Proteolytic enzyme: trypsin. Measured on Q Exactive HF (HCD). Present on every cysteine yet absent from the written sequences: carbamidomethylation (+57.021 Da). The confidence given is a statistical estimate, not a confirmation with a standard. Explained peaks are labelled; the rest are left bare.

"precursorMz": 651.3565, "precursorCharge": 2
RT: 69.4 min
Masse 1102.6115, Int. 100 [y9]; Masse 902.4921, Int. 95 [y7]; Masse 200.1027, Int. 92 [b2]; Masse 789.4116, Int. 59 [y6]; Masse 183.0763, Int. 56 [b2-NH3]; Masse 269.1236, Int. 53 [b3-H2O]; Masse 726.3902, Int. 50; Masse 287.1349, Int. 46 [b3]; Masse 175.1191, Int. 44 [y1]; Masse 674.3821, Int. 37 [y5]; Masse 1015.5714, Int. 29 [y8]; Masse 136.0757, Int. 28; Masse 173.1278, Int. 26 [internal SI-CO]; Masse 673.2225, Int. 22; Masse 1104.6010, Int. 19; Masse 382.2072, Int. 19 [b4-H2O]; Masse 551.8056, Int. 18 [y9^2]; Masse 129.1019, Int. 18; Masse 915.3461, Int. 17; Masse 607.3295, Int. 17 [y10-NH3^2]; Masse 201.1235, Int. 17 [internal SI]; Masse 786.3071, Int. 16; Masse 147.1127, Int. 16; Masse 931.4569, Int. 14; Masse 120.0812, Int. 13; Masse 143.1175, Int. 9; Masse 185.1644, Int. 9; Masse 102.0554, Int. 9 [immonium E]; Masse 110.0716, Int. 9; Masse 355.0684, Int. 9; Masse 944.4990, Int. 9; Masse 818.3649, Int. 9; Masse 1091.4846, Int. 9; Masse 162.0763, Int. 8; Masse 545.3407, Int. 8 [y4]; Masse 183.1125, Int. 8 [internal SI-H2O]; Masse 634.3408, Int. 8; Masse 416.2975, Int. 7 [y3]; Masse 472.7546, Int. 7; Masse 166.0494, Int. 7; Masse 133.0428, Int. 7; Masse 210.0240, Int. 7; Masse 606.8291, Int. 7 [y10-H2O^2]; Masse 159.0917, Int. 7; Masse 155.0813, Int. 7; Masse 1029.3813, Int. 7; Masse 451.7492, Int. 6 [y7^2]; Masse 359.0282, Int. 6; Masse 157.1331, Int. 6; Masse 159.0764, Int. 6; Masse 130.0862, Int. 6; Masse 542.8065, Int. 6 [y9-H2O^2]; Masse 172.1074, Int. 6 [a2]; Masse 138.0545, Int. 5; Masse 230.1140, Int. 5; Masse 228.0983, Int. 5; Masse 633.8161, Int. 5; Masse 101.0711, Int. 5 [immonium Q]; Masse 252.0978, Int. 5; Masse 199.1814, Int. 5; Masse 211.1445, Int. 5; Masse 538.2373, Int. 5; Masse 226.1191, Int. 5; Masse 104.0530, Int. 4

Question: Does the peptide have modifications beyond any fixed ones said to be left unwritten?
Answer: Nope.

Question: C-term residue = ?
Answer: Arginine, i.e. R.

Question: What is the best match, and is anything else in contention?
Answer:
  AQSIIDEELKR 0.99

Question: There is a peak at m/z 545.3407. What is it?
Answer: Peak m/z 545.3407 -> y4: the last 4 residues (ELKR), charge 1+.

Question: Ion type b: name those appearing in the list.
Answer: b2 and b3.

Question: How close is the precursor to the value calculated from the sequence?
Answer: m/z calculated: 651.3566. Resulting error: -0.2 ppm.

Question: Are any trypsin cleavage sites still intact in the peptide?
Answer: Cleavage did not occur after K10; the total is 1.